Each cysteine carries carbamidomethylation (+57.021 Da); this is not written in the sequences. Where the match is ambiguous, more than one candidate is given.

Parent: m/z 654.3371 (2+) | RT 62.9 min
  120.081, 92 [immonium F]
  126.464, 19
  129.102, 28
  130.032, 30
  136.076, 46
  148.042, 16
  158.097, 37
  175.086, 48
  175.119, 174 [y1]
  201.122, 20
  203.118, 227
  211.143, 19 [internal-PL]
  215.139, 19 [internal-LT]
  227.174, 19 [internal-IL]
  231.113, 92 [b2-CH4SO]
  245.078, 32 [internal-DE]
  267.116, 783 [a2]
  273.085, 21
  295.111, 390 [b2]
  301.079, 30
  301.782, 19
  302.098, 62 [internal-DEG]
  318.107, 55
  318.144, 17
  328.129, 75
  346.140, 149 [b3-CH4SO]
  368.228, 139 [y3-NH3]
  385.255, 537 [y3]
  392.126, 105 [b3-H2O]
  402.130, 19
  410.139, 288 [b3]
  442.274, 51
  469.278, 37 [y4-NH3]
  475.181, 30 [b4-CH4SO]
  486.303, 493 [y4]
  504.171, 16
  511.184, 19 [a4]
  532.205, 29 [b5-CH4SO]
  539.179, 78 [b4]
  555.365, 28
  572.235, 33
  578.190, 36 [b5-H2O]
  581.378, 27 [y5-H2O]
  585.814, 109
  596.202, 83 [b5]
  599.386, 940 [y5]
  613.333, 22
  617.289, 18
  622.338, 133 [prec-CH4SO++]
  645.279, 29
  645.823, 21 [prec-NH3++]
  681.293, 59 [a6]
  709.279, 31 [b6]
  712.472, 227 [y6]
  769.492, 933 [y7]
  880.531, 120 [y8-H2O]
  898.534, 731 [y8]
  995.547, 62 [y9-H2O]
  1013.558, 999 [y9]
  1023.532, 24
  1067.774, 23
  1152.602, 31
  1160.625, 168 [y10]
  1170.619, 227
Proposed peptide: M[+15.9949]FDEGILTPLR
Probability correct: 99%
PTMs: oxidation on M1
Formula: C58H94N14O18S
Monoisotopic mass: 1306.6591 Da
Intensity explained: 86%
Source protein: TBP-associated factor 6 (SMACR_05148, A0A8S8ZQZ1)
Residues: 378-388
Order taken from the database: P9-L10

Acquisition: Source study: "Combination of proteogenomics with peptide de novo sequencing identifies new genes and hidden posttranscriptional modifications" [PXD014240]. organism=Sordaria macrospora. Sample details: strain: R19027 (wild type); genotype: wild type; genome: PRJNA391581; material: mycelium; time: 7 days; medium: BMM liquid medium; method: trypsin digestion, pH 8. The protein sample was treated with trypsin for digestion.